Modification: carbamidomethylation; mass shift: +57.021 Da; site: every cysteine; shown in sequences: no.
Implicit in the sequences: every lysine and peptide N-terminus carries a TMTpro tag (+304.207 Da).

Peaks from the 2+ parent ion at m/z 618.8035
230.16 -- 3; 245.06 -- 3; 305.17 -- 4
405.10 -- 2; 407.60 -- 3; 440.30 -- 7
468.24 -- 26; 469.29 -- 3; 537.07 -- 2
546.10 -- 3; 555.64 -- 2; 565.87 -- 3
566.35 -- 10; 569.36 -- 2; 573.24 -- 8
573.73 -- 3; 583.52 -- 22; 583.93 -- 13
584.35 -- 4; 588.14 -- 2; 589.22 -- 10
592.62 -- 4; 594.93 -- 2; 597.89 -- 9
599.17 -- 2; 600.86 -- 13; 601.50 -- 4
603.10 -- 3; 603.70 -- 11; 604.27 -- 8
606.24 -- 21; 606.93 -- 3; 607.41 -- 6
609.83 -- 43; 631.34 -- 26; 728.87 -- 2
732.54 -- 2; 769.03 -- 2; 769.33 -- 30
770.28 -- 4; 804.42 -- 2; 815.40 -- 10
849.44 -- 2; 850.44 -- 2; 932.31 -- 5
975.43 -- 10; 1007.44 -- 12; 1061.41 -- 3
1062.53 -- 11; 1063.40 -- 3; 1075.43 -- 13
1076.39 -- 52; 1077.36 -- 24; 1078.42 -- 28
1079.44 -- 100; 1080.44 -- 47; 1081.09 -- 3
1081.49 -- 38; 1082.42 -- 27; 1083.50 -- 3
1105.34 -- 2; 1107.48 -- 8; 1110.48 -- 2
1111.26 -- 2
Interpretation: YYPSCSR
Confidence: firm
Runners-up: n/a
Modified residues: only the fixed ones | Chemical formula: C48[13C]7H82N12[15N]2O16S | Explained intensity: 28% | Cleavages seen: 5 of 6 | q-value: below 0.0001 | Organism: Streptomyces formicae
Peaks accounted for: y2-NH3 = 245.06, y3-NH3 = 405.10, a1 = 440.30, b1 = 468.24, b1 13C = 469.29, y5-H2O = 588.14, y5-NH3 = 589.22, y5 = 606.24, precursor-H2O²⁺ = 609.83, b2 = 631.34, y6 = 769.33, y6 13C = 770.28, b4 = 815.40, b5 = 975.43, b6 = 1062.53, b6 13C = 1063.40

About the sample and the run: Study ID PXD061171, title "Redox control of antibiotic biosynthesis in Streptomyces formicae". Organism of origin: Streptomyces formicae. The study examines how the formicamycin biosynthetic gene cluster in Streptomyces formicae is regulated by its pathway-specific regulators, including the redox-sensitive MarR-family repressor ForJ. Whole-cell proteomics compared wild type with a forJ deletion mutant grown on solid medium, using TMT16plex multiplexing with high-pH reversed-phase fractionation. Protease for the digest: trypsin. Acquisition: CID on Orbitrap Eclipse. Fragment tolerance: 0.5 m/z.